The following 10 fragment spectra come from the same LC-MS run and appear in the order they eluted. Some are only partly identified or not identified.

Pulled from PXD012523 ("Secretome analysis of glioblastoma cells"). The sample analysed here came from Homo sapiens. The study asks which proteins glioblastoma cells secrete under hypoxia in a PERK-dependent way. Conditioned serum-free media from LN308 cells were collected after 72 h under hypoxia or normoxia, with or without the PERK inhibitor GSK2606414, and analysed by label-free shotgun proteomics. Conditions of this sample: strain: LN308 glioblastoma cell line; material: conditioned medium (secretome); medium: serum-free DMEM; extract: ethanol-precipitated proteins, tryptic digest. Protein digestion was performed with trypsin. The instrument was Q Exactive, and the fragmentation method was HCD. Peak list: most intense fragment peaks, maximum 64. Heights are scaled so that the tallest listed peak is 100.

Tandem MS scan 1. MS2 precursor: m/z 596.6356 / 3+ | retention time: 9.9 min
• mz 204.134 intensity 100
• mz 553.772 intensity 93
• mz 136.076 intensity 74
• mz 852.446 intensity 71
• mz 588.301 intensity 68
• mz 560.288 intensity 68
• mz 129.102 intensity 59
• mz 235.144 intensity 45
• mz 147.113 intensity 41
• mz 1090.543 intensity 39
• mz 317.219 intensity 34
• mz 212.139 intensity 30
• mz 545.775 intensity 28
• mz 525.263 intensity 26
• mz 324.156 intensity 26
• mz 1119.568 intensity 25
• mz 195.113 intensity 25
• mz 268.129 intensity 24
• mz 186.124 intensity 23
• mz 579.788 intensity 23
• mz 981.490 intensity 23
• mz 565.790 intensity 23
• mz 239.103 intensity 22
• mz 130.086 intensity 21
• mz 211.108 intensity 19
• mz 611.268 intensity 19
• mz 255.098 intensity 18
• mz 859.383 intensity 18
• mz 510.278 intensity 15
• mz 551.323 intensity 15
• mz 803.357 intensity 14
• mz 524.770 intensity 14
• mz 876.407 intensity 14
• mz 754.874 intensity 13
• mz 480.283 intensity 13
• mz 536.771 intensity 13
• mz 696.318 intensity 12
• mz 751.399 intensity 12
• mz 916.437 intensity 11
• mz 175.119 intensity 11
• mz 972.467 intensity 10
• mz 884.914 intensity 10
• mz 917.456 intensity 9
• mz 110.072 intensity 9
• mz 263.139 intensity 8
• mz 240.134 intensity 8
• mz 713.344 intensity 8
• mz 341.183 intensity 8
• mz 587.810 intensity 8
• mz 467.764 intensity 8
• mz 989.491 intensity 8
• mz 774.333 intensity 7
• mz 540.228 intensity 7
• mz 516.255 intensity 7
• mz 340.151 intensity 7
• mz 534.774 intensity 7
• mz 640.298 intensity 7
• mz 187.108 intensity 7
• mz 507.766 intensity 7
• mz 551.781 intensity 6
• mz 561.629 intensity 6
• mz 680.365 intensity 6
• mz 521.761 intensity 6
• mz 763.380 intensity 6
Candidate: not identified

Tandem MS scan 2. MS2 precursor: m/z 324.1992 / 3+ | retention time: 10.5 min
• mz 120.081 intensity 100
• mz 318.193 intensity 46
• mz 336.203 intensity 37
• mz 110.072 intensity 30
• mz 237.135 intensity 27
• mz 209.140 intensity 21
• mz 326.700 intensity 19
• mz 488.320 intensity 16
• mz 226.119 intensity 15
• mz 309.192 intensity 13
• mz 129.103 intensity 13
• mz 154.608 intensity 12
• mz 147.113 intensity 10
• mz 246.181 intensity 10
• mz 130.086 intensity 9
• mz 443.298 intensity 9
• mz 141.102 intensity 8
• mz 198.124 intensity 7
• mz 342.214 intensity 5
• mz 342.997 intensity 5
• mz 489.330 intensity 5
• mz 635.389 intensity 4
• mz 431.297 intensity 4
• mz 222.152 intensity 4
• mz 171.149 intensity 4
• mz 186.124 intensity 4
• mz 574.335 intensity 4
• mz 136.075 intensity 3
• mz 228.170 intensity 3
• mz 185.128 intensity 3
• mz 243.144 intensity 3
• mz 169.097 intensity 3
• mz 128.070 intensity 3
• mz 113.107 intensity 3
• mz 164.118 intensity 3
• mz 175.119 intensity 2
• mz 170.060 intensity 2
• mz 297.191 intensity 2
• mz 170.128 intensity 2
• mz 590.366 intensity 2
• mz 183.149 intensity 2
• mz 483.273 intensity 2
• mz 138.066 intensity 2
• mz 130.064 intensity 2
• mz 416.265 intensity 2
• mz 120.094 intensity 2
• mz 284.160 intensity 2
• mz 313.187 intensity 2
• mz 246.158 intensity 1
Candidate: HVVFGK(cam)VK
Estimated confidence: 0.90
Formula: C46H75N13O10
Theoretical neutral mass: 969.5760 Da
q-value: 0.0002
Organism: Homo sapiens
Order not fixed by the main ion series: H1-V2
Explained peaks: 147.113 is y1, 246.181 is y2, 431.297 is y3, 488.320 is y4, 635.389 is y5, 237.135 is b2, 336.203 is b3, 483.273 is b4, 129.103 is y1-H2O, 130.086 is y1-NH3, 228.170 is y2-H2O, 209.140 is a2, 243.144 is internal-GK(cam), 342.214 is internal-GK(cam)V, 110.072 is Imm-H, 120.081 is Imm-F

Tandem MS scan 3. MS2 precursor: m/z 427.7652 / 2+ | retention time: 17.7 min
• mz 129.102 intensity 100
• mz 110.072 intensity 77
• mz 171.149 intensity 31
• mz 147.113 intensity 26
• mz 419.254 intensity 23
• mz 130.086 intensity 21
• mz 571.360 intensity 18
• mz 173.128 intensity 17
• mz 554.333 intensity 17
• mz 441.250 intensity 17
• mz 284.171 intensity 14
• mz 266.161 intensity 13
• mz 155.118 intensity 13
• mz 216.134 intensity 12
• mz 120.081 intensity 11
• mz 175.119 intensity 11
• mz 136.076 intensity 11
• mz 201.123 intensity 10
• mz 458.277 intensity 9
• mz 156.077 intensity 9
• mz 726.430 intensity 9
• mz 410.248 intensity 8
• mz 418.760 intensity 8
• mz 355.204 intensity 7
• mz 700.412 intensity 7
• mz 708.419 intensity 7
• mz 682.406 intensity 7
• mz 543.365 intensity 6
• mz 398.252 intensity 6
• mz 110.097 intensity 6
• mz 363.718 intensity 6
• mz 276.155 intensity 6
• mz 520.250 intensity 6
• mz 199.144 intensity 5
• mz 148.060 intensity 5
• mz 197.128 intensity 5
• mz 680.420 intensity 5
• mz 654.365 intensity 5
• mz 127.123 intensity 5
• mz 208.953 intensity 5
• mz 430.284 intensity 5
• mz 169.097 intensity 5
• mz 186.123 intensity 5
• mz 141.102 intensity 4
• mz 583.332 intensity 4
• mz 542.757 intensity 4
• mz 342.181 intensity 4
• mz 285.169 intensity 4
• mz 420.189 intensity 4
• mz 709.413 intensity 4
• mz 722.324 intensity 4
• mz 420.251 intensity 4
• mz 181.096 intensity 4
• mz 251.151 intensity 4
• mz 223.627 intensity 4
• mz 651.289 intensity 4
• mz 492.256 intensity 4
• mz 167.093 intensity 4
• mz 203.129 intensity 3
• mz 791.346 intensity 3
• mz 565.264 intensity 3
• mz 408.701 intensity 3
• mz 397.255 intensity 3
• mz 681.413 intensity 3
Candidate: (+26)-KGFVLHK
Estimated confidence: 0.30
Also possible: something else 0.70
Explained peaks: 147.113 is y1, 284.171 is y2, 397.255 is y3, 700.412 is y6, 155.118 is b1, 458.277 is b4, 571.360 is b5, 708.419 is b6, 129.102 is y1-H2O, 130.086 is y1-NH3, 266.161 is y2-H2O, 342.181 is b3-NH3, 441.250 is b4-NH3, 554.333 is b5-NH3, 127.123 is a1, 430.284 is a4, 543.365 is a5, 680.420 is a6, 418.760 is parent-H2O++, 419.254 is parent-NH3++, 251.151 is internal-LH, 110.072 is Imm-H, 120.081 is Imm-F

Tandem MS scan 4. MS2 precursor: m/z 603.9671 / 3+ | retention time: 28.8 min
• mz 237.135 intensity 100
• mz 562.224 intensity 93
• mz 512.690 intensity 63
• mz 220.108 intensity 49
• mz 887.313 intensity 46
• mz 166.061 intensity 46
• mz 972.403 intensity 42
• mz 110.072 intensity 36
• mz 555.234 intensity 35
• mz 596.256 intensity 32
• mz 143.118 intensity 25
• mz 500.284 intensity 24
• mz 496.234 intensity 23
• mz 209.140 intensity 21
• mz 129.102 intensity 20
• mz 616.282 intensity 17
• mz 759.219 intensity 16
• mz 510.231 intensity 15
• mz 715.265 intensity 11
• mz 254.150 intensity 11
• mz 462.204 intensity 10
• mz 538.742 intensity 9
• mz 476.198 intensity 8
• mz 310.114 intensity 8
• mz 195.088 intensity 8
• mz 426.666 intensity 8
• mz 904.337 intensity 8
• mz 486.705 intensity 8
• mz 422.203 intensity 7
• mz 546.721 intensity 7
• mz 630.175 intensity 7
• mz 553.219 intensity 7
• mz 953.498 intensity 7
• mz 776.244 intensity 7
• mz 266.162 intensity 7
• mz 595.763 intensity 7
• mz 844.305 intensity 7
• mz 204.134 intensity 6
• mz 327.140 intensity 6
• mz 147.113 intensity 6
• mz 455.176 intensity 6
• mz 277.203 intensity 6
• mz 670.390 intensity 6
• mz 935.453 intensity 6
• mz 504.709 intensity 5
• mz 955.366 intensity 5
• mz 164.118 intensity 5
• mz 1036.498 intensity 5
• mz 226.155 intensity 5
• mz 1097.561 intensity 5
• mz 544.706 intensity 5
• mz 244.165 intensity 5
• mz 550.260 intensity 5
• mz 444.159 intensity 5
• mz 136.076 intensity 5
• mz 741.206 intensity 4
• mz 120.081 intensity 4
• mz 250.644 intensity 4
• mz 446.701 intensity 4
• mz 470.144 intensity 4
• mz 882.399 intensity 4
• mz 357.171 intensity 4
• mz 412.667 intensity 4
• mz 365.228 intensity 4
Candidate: GHP(ox)GPPGPP(ox)GEQGLPGAAGK
Estimated confidence: 0.25
Also possible: GHPGPP(ox)GPP(ox)GEQGLPGAAGK 0.10; something else 0.65
The doubt is over which residue is modified.
Explained peaks under the best match: 147.113 is y1, 204.134 is y2, 500.284 is y6, 250.644 is y6++, 670.390 is y8, 1097.561 is y12, 195.088 is b2, 462.204 is b5, 616.282 is b7, 357.171 is b8++, 129.102 is y1-H2O, 110.072 is Imm-H

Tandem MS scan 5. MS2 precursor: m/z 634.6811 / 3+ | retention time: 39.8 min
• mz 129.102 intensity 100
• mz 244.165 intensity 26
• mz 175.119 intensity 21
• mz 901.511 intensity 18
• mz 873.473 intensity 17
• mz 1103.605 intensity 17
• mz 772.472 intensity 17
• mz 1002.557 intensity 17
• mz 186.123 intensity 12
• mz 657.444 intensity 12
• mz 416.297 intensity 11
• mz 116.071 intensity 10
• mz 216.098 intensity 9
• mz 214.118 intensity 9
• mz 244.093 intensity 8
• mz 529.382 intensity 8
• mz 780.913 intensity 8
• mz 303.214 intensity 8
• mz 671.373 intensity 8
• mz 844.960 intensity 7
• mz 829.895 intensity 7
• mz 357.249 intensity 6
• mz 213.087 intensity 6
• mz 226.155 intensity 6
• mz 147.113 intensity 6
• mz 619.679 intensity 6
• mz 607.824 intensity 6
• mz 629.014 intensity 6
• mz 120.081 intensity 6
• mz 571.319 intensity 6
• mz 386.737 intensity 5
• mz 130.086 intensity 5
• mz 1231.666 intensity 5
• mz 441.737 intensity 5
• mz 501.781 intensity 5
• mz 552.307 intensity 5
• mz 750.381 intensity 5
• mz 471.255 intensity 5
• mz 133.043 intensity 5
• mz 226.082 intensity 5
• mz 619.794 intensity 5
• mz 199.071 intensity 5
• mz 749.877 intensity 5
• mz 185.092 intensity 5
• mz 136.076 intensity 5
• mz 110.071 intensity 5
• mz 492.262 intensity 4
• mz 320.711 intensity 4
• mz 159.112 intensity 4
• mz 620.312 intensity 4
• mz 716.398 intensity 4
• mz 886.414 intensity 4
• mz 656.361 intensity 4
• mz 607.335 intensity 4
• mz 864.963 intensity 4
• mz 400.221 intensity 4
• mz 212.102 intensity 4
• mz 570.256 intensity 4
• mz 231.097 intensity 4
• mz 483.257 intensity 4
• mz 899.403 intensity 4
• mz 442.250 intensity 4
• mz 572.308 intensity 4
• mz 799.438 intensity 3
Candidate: (cam)-VGKETVQTTEDQILKR
Estimated confidence: 0.85
Also possible: something else 0.15
Formula: C80H140N24O29
Theoretical neutral mass: 1901.0218 Da
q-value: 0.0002
Organism: Homo sapiens
Order not fixed by the main ion series: none
Explained peaks: 175.119 is y1, 303.214 is y2, 416.297 is y3, 529.382 is y4, 657.444 is y5, 772.472 is y6, 386.737 is y6++, 901.511 is y7, 1002.557 is y8, 501.781 is y8++, 1103.605 is y9, 552.307 is y9++, 1231.666 is y10, 716.398 is y12++, 780.913 is y13++, 844.960 is y14++, 873.473 is y15++, 214.118 is b2, 471.255 is b4, 572.308 is b5, 671.373 is b6, 799.438 is b7, 400.221 is b7++, 320.711 is y5-NH3++, 442.250 is y7-H2O++, 607.335 is y10-H2O++, 607.824 is y10-NH3++, 864.963 is y15-NH3++, 441.737 is b8-H2O++, 492.262 is b9-H2O++, 129.102 is a1, 186.123 is a2, 213.087 is internal-ET-H2O, 216.098 is internal-DQ-CO, 231.097 is internal-ET, 244.093 is internal-DQ

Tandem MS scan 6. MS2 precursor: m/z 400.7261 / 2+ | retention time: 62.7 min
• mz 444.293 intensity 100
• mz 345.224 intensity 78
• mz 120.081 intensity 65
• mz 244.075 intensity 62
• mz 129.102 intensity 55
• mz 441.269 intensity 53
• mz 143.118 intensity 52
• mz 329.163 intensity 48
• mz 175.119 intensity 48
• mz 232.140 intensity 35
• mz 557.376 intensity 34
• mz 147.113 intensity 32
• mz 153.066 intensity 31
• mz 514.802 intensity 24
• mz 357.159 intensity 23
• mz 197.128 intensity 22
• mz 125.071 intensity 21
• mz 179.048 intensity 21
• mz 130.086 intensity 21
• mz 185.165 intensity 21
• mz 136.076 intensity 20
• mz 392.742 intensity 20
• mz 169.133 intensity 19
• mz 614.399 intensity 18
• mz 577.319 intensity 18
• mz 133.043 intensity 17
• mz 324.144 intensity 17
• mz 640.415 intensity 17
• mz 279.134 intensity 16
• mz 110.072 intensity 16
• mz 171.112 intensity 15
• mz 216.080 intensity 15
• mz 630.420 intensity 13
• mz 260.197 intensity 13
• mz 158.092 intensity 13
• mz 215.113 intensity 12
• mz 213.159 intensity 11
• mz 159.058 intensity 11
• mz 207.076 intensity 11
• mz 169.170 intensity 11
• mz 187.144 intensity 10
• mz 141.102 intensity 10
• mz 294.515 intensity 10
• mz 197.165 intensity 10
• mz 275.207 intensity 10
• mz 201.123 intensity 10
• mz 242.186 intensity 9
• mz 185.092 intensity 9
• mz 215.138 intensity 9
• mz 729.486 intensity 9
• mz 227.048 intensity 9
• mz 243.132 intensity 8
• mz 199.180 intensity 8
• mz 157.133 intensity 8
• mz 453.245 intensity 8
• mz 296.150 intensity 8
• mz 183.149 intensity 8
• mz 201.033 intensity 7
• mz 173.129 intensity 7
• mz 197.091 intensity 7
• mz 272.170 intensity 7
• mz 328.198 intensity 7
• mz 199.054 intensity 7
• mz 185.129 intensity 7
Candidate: (+26)-C(cam)GLVIGR
Estimated confidence: 0.90
Theoretical neutral mass: 799.4374 Da
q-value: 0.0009
Organism: Homo sapiens
Order not fixed by the main ion series: none
Explained peaks: 175.119 is y1, 232.140 is y2, 345.224 is y3, 444.293 is y4, 557.376 is y5, 614.399 is y6, 244.075 is b2, 357.159 is b3, 158.092 is y1-NH3, 215.113 is y2-NH3, 328.198 is y3-NH3, 159.058 is a1, 216.080 is a2, 329.163 is a3, 133.043 is Imm-C(cam)

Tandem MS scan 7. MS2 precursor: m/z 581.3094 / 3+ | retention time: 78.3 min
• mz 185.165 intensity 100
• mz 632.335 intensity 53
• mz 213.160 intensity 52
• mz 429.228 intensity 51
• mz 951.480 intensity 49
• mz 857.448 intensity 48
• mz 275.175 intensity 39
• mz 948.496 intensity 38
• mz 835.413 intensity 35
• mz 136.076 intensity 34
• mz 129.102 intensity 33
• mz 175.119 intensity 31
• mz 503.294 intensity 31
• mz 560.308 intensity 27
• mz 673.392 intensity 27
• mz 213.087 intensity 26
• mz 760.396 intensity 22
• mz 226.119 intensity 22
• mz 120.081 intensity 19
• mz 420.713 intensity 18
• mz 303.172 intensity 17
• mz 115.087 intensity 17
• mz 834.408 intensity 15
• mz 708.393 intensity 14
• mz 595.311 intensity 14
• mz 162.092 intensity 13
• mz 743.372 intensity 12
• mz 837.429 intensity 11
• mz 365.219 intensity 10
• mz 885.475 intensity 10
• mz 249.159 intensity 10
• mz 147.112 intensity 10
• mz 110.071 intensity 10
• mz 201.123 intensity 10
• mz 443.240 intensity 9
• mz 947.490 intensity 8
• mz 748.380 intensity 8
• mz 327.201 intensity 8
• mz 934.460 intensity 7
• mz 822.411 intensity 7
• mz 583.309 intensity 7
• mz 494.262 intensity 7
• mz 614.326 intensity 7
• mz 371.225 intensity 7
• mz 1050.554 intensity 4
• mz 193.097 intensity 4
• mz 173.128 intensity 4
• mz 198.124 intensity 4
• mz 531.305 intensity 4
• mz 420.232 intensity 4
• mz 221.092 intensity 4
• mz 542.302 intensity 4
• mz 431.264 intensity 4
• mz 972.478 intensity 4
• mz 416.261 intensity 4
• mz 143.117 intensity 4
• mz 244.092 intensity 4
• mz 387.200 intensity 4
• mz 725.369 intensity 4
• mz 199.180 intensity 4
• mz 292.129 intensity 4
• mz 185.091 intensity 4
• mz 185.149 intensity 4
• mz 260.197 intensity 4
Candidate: (+26)-LYKELPDPQESIQR
Estimated confidence: 0.85
Also possible: something else 0.15
Theoretical neutral mass: 1740.9046 Da
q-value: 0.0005
Organism: Bos taurus
Order not fixed by the main ion series: L1-Y2, I12-Q13
Explained peaks: 175.119 is y1, 416.261 is y3, 503.294 is y4, 632.335 is y5, 760.396 is y6, 857.448 is y7, 429.228 is y7++, 972.478 is y8, 303.172 is b2, 431.264 is b3, 560.308 is b4, 673.392 is b5, 885.475 is b7, 443.240 is b7++, 614.326 is y5-H2O, 743.372 is y6-NH3, 420.713 is y7-NH3++, 542.302 is b4-H2O, 275.175 is a2, 173.128 is internal-SI-CO, 185.091 is internal-PD-CO, 198.124 is internal-PQ-CO, 201.123 is internal-SI, 213.087 is internal-PD, 226.119 is internal-PQ, 136.076 is Imm-Y

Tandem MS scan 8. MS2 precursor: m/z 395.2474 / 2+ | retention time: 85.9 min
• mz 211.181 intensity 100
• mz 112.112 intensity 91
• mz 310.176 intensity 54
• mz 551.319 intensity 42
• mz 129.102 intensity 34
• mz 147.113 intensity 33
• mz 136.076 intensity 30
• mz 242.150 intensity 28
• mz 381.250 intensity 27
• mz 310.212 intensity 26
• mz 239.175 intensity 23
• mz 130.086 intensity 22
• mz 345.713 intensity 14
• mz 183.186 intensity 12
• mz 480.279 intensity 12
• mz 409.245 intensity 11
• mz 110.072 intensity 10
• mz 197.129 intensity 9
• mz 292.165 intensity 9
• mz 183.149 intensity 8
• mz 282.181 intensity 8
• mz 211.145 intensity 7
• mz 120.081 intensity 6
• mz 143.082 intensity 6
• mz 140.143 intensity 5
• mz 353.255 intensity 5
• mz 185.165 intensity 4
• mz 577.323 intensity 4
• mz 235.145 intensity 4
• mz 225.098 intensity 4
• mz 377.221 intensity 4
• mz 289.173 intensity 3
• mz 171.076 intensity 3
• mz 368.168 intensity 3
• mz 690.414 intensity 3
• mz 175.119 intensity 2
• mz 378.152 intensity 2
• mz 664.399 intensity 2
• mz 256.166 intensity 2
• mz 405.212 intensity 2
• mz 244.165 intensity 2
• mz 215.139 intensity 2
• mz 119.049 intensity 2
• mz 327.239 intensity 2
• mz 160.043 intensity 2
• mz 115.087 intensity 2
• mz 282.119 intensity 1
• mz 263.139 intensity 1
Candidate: (+26)-VLAAVYK
Estimated confidence: 0.85
Also possible: something else 0.15
Theoretical neutral mass: 788.4796 Da
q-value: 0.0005
Order not fixed by the main ion series: none
Explained peaks: 147.113 is y1, 310.176 is y2, 409.245 is y3, 480.279 is y4, 551.319 is y5, 664.399 is y6, 239.175 is b2, 310.212 is b3, 381.250 is b4, 129.102 is y1-H2O, 130.086 is y1-NH3, 292.165 is y2-H2O, 211.181 is a2, 353.255 is a4, 115.087 is internal-AA-CO, 143.082 is internal-AA, 235.145 is internal-VY-CO, 242.150 is internal-AAV, 256.166 is internal-LAA, 263.139 is internal-VY, 405.212 is internal-AAVY, 136.076 is Imm-Y

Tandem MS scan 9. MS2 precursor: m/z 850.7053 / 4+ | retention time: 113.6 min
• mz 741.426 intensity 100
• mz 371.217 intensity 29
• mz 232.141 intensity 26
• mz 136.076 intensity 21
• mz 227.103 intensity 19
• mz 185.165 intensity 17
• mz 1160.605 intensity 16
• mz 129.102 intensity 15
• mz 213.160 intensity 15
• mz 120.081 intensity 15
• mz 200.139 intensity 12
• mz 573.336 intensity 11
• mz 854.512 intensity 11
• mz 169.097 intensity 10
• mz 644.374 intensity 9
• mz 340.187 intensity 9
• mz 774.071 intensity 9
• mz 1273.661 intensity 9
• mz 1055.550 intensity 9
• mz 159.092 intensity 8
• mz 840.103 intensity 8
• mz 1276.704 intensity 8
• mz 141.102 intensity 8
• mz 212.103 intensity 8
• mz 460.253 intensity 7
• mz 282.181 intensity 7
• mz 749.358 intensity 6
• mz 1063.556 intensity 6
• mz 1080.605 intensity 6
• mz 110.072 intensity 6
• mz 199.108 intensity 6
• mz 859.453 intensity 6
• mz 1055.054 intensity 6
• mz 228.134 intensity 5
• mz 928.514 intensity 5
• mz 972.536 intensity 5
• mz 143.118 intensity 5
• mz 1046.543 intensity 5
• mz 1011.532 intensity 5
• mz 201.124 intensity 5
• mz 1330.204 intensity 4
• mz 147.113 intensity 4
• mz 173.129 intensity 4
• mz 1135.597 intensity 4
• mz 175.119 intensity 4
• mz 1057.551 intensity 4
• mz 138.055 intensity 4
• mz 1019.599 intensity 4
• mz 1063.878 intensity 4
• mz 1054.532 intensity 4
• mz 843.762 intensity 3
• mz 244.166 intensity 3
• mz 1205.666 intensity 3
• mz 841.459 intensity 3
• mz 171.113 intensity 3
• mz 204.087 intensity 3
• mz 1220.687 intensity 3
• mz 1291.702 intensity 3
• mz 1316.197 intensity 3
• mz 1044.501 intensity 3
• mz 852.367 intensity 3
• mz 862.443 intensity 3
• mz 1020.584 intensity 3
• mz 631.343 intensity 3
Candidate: VLLSLEH(cam)GLWAPNLHFHSPNPEIPALLDGR
Estimated confidence: 0.35
Also possible: something else 0.65
Explained peaks: 175.119 is y1, 232.141 is y2, 460.253 is y4, 573.336 is y5, 644.374 is y6, 741.426 is y7, 371.217 is y7++, 854.512 is y8, 1080.605 is y10, 1291.702 is y12, 213.160 is b2, 1019.599 is b9, 1205.666 is b10, 1276.704 is b11, 1011.532 is b17++, 1055.054 is b18++, 1160.605 is b20++, 774.071 is b20+++, 1273.661 is b22++, 1330.204 is b23++, 1046.543 is b18-NH3++, 185.165 is a2, 141.102 is internal-AP-CO, 143.118 is internal-GL-CO, 169.097 is internal-AP, 171.113 is internal-GL, 173.129 is internal-LS-CO, 199.108 is internal-PE-CO, 200.139 is internal-NL-CO, 201.124 is internal-LS, 212.103 is internal-PN, 227.103 is internal-PE, 228.134 is internal-NL, 282.181 is internal-IPA, 340.187 is internal-PEI, 110.072 is Imm-H, 120.081 is Imm-F, 159.092 is Imm-W, 1055.550 is b18++ 13C

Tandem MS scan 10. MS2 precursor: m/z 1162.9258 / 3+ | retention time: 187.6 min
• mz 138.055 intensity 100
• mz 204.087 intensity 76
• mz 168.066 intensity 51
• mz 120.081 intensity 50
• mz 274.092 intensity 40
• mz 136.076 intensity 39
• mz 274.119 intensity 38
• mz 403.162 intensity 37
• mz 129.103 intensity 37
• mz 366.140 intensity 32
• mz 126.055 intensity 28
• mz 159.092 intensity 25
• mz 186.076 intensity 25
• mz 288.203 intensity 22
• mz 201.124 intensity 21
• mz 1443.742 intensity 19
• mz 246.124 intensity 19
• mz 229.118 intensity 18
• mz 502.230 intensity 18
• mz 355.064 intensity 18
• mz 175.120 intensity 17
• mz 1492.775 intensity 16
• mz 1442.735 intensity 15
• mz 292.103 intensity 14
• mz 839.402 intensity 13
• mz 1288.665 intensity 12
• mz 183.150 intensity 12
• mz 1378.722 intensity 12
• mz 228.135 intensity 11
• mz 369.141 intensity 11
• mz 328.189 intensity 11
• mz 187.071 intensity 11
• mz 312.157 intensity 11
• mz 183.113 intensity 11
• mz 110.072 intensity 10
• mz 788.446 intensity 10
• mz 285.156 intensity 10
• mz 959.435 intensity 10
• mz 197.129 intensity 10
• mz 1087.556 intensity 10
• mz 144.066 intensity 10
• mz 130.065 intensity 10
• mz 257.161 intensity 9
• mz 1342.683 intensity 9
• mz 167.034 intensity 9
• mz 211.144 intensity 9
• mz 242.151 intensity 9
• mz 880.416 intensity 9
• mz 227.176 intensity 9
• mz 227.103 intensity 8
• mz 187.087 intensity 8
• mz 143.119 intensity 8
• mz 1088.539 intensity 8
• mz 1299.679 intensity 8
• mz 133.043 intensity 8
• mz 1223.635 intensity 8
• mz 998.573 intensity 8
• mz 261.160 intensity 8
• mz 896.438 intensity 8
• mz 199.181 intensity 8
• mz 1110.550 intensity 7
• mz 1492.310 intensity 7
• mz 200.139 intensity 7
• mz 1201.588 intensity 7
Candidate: SWEVVEASSEYILLSVLHQLLEGQC(cam)NPDLR via the M+2 peak
Estimated confidence: 0.70
Also possible: something else 0.30
Explained peaks: 175.120 is y1, 288.203 is y2, 959.435 is y8, 1342.683 is y23++, 1442.735 is y25++, 274.119 is b2, 403.162 is b3, 502.230 is b4, 246.124 is a2, 328.189 is internal-EVV, 110.072 is Imm-H, 133.043 is Imm-C(cam), 136.076 is Imm-Y, 159.092 is Imm-W